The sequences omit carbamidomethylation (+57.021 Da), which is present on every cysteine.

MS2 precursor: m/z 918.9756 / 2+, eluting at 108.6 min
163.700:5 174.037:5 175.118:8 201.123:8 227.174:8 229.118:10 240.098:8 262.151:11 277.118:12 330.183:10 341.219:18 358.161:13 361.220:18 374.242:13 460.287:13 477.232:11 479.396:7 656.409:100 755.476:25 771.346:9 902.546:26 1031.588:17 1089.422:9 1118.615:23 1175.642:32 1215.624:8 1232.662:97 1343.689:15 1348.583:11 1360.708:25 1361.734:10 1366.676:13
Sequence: LSFEQGGSEFVPVVVSR
Confidence: almost certain
Other candidates: none
Elemental formula: C83H129N21O26
Calculated monoisotopic mass: 1835.9418 Da
Mass error: -2.8 ppm
Matched intensity: 77%
Bonds covered: 13 of 16
Taxon: Homo sapiens
Measured neutral mass: 1835.937 Da
Order not fixed by the main ion series: L1-S2, F3-E4, P12-V13
Ions assigned:
| m/z | ion |
|---|---|
| 175.118 | y1 |
| 262.151 | y2 |
| 361.220 | y3 |
| 460.287 | y4 |
| 656.409 | y6 |
| 755.476 | y7 |
| 902.546 | y8 |
| 1031.588 | y9 |
| 1118.615 | y10 |
| 1175.642 | y11 |
| 1232.662 | y12 |
| 1360.708 | y13 |
| 201.123 | b2 |
| 477.232 | b4 |
| 1215.624 | y12-17 |
| 1343.689 | y13-17 |
| 330.183 | b3-18 |
| 277.118 | int FE |

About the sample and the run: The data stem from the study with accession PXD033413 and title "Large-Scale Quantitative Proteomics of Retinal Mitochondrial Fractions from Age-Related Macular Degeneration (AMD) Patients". The sample material stems from Homo sapiens. Sample details: material: retinal pigment epithelium, organelle-enriched fraction; clinical group: early AMD (Minnesota Grading System stage 2). Peptides were produced with trypsin as the protease. The spectra were recorded on Orbitrap Fusion Lumos.